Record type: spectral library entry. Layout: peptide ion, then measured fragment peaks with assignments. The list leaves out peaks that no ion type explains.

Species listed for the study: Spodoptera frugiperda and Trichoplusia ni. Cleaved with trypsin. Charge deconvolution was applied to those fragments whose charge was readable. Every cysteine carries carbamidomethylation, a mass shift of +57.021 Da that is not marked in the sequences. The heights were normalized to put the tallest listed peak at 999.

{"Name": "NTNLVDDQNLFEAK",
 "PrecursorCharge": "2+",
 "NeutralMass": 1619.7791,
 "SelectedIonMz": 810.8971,
 "ions": {"1079.50": [999, "y9"], "1178.57": [855, "y10"], "216.10": [750, "b2"], "494.26": [301, "y4"], "443.23": [283, "b4"], "330.14": [263, "b3"], "1291.65": [253, "y11"], "964.48": [246, "y8"], "1405.70": [193, "y12"], "329.18": [164, "y3-H2O"], "218.15": [156, "y2"], "849.45": [144, "y7"], "200.14": [138, "y2-H2O"], "188.10": [132, "a2"], "721.39": [128, "y6"], "607.35": [112, "y5"], "347.19": [109, "y3"], "832.42": [95, "y7-NH3"], "228.13": [93, "int. NL"], "473.16": [85, "int. DDQN"], "312.13": [81, "b3-H2O"], "198.09": [70, "b2-H2O"], "1062.48": [69, "y9-NH3"], "1160.55": [69, "y10-H2O"], "313.12": [66, "b3-NH3"], "415.23": [64, "a4"], "426.20": [62, "b4-NH3"], "199.07": [60, "b2-NH3"], "1388.67": [58, "y12-NH3"], "147.11": [49, "y1"], "327.20": [47, "int. NLV"]}}
Probability: 0.99

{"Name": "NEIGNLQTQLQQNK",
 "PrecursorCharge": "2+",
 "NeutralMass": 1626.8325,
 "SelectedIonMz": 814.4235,
 "ions": {"244.09": [999, "b2"], "1271.67": [882, "y11"], "859.46": [669, "y7"], "987.52": [510, "y8"], "216.10": [451, "a2"], "357.18": [379, "b3"], "630.36": [356, "y5"], "970.50": [322, "y8-NH3"], "1100.61": [275, "y9"], "517.27": [248, "y4"], "500.25": [233, "y4-NH3"], "226.08": [227, "b2-H2O"], "261.16": [214, "y2"], "285.16": [207, "int. IGN"], "1214.65": [199, "y10"], "372.19": [193, "y3-NH3"], "758.41": [178, "y6"], "389.22": [161, "y3"], "1254.65": [149, "y11-NH3"], "499.26": [143, "y4-H2O"], "741.39": [137, "y6-NH3"], "624.30": [135, "b6-NH3"], "371.21": [109, "y3-H2O"], "511.21": [105, "b5-NH3"], "842.44": [84, "y7-NH3"], "129.10": [80, "y1-H2O"], "613.33": [75, "y5-NH3"], "242.15": [74, "int. LQ"], "969.51": [72, "y8-H2O"]}}
Probability: 0.99

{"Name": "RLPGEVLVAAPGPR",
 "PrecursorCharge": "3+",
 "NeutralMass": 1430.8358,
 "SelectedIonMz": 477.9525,
 "ions": {"568.32": [999, "y6"], "652.38": [971, "b6"], "765.46": [962, "b7"], "426.25": [709, "y4"], "667.39": [591, "y7"], "553.31": [554, "b5"], "543.33": [350, "b11-H2O^2+"], "497.28": [336, "y5"], "864.53": [229, "b8"], "737.47": [226, "a7"], "624.38": [159, "a6"], "409.22": [145, "y4-NH3"], "780.47": [143, "y8"], "213.63": [104, "y4^2+"], "272.17": [92, "y2"], "175.12": [72, "y1"], "171.11": [62, "int. VA"], "935.56": [57, "b9"], "329.19": [56, "y3"], "326.69": [30, "b6^2+"], "242.15": [30, "int. VAA"], "185.16": [26, "int. VL-CO"], "836.53": [25, "a8"], "213.16": [24, "int. VL"]}}
Probability: 0.99

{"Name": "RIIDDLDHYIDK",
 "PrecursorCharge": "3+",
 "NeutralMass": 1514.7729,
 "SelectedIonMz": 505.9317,
 "ions": {"1515.78": [999, "parent"], "841.44": [964, "b7"], "613.33": [902, "b5"], "978.50": [794, "b8"], "1369.68": [442, "b11"], "147.11": [380, "y1"], "675.35": [322, "y5"], "129.10": [290, "y1-H2O"], "130.09": [239, "y1-NH3"], "538.29": [232, "y4"], "498.30": [219, "b4"], "1141.56": [193, "b9"], "262.14": [167, "y2"], "950.51": [164, "a8"], "136.08": [141, "imm Y"], "790.37": [101, "y6"], "529.24": [97, "int. LDHY"], "375.22": [97, "y3"], "676.34": [84, "b11-H2O^2+"], "452.23": [76, "y7^2+"], "416.16": [73, "int. DHY"], "366.18": [48, "int. LDH"]}}
Probability: 0.99

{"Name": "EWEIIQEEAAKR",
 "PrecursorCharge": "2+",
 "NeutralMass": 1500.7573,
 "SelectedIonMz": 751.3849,
 "ions": {"944.52": [999, "y8"], "831.43": [822, "y7"], "1186.65": [476, "y10"], "1057.60": [470, "y9"], "298.12": [357, "b2-H2O"], "445.17": [325, "b3"], "703.38": [300, "y6"], "427.16": [289, "b3-H2O"], "288.13": [196, "a2"], "316.13": [166, "b2"], "242.15": [163, "int. IQ"], "175.12": [158, "y1"], "574.33": [143, "y5"], "814.41": [112, "y7-NH3"], "558.26": [85, "b4"], "742.38": [62, "parent-H2O^2+"], "445.29": [61, "y4"], "813.43": [55, "y7-H2O"], "540.25": [55, "b4-H2O"]}}
Probability: 0.99

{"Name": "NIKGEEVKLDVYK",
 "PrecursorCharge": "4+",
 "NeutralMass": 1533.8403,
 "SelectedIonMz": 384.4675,
 "ions": {"129.10": [999, "y1-H2O"], "136.08": [597, "imm Y"], "637.36": [532, "y5"], "310.18": [447, "y2"], "147.11": [433, "y1"], "975.55": [287, "y8-H2O"], "130.09": [256, "y1-NH3"], "159.08": [189, "int. GE-CO"], "524.27": [166, "y4"], "374.72": [105, "y6-NH3^2+"], "590.32": [90, "y10^2+"], "169.06": [68, "int. GE-H2O"], "432.77": [67, "y7^2+"], "864.53": [65, "y7"], "292.17": [56, "y2-H2O"], "187.07": [53, "int. GE"]}}
Probability: 0.99